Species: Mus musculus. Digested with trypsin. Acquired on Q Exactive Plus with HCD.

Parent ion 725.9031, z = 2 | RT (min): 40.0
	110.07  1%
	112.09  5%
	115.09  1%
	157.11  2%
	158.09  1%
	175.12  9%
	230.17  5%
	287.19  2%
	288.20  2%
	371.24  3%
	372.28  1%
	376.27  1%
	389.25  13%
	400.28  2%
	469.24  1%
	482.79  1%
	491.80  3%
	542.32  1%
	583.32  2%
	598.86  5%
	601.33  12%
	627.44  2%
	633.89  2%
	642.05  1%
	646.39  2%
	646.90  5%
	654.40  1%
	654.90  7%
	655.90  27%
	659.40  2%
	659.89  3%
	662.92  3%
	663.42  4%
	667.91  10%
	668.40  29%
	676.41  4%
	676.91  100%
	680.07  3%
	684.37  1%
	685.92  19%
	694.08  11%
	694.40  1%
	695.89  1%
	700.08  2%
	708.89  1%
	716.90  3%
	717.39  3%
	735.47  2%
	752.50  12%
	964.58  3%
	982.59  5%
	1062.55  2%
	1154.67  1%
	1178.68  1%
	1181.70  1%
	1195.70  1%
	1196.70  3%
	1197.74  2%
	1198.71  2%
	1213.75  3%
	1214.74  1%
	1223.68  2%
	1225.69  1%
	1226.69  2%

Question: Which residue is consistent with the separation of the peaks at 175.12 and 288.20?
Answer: The difference is 113.08, which corresponds to leucine or isoleucine (L/I), residue mass 113.08.

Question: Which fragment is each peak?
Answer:
mz,ion
112.09,immonium R-NH3
157.11,y1-H2O
158.09,y1-NH3
175.12,y1
230.17,whole tag
287.19,b1
288.20,y2
371.24,y3-H2O
372.28,a2
389.25,y3
400.28,b2
482.79,b7-H3PO4++
583.32,y5-H2O
601.33,y5
676.91,precursor-H3PO4++
684.37,y6-H3PO4
716.90,precursor-H2O++
717.39,precursor-NH3++
752.50,b5-H3PO4
964.58,b7-H3PO4
1062.55,b7

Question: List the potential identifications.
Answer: [+229.1629]-GILRT[+79.9663]PDTIR (prob. 99%)